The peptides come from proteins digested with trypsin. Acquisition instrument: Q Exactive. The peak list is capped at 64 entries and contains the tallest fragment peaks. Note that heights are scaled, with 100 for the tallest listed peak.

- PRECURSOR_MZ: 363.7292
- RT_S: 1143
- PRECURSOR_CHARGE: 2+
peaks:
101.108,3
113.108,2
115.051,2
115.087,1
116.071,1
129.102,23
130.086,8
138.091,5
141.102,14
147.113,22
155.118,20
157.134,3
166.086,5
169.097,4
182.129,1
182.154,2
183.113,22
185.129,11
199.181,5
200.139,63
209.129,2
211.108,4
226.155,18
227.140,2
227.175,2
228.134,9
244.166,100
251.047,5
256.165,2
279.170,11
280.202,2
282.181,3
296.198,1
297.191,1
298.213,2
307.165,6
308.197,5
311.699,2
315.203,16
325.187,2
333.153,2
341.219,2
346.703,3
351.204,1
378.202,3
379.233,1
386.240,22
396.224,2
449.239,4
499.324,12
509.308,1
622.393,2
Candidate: NLIAAPK
Match probability: 95%
Mods: none | Elemental formula: C33H59N9O9 | Theoretical neutral mass: 725.4436 Da | Mass error: +0.4 ppm | Matched intensity: 74% | Bonds covered: 5 of 6 | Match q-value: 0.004
Marked peaks: [(101.108, "imm K"), (129.102, "y1-H2O"), (130.086, "y1-NH3"), (141.102, "int. AP-CO"), (147.113, "y1"), (157.134, "int. IA-CO"), (169.097, "int. AP"), (185.129, "int. IA"), (199.181, "int. LI-CO"), (200.139, "a2"), (211.108, "b2-NH3"), (226.155, "y2-H2O"), (227.140, "y2-NH3"), (227.175, "int. LI"), (228.134, "b2"), (244.166, "y2"), (256.165, "int. IAA"), (297.191, "y3-H2O"), (298.213, "int. LIA"), (315.203, "y3"), (341.219, "b3"), (386.240, "y4"), (499.324, "y5")]